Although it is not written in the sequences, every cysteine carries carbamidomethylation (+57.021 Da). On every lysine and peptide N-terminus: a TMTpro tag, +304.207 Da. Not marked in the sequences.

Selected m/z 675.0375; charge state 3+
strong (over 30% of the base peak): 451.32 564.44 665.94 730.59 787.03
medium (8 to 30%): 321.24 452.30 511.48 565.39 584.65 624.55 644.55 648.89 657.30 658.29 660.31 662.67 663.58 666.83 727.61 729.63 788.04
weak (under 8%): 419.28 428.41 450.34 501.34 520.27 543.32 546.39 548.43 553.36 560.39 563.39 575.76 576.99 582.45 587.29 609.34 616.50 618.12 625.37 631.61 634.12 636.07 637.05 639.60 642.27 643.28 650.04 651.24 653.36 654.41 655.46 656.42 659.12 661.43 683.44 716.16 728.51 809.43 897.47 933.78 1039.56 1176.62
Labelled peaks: 451.32 is y1 | 452.30 is y1 isotope | 511.48 is b6-H2O++ | 520.27 is b6++ | 546.39 is y2-H2O | 564.44 is y2 | 565.39 is y2 isotope | 584.65 is b7++ | 648.89 is b8++ | 727.61 is y3 | 728.51 is y3 isotope | 730.59 is b9++ | 787.03 is b10++ | 809.43 is b4 | 1039.56 is b6
Leading candidate: DFELTEEQYIK
Match confidence: strong, 90%
Elemental formula: C80[13C]14H145N15[15N]4O29 | Calculated monoisotopic mass: 2022.0807 Da | Mass error: +4.9 ppm | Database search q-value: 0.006 | Taxon: Homo sapiens | Precursor neutral mass: 2022.091 Da

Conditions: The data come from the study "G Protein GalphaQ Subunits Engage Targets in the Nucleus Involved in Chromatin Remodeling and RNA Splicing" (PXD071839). The sample was obtained from Homo sapiens. The sample: strain: HEK293A; material: cells; extract: streptavidin pulldown of biotinylated proteins; multiplexed conditions: Galphaq(Q209L)-TurboID, Galphaq(wild type)-TurboID, TurboID-CaaX control. Cleaved with trypsin. Instrument: Orbitrap Fusion; fragmentation: CID. MS2 resolution: low (0.5 m/z tolerance).